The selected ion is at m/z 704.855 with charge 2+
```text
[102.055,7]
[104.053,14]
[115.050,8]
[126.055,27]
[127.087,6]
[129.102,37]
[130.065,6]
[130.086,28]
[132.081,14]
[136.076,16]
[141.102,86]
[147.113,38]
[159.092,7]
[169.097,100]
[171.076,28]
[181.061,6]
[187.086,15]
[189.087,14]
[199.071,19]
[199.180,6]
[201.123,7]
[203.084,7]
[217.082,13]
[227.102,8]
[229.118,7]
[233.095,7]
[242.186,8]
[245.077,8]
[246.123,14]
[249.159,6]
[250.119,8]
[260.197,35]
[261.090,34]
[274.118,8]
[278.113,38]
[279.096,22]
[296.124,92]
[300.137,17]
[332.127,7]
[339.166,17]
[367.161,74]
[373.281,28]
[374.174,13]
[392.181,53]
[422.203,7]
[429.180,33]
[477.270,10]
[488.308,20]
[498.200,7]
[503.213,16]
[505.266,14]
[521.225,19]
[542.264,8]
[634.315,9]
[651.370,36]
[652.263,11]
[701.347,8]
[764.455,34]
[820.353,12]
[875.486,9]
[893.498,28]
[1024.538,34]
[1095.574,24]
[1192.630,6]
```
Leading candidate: ESPAMEIYDILK (0.50) / ESPAMEIYDLLK (0.50)
I/L variants: identical fragment masses.
Precursor neutral mass: 1407.695 Da
Peak labels (top candidate):
102.055,a1+
104.053,imm(M)
129.102,y1-H2O+
130.086,y1-NH3+
136.076,imm(Y)
141.102,PA-CO internal
147.113,y1+
169.097,PA internal
189.087,a2+
199.071,b2-H2O+
201.123,DI-CO internal
203.084,AM internal
217.082,b2+
229.118,DI internal
233.095,ME-CO internal
242.186,y2-H2O+
260.197,y2+
261.090,ME internal
279.096,YD internal
296.124,b3-H2O+
300.137,PAM internal
332.127,AME internal
367.161,b4-H2O+
373.281,y3+
374.174,MEI internal
392.181,IYD internal
429.180,PAME internal
488.308,y4+
498.200,b5-H2O+
505.266,IYDI internal
521.225,EIYD internal
542.264,PAMEI internal
651.370,y5+
764.455,y6+
875.486,y7-H2O+
893.498,y7+
1024.538,y8+
1095.574,y9+
1192.630,y10+

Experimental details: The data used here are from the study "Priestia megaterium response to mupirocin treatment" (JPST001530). Sample: Priestia megaterium NBRC 15308 = ATCC 14581. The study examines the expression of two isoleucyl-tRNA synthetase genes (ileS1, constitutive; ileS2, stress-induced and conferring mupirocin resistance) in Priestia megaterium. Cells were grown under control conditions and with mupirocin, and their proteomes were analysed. Sample conditions: strain: NBRC 15308 (ATCC 14581). The digesting enzyme was trypsin. The instrument used was Q Exactive.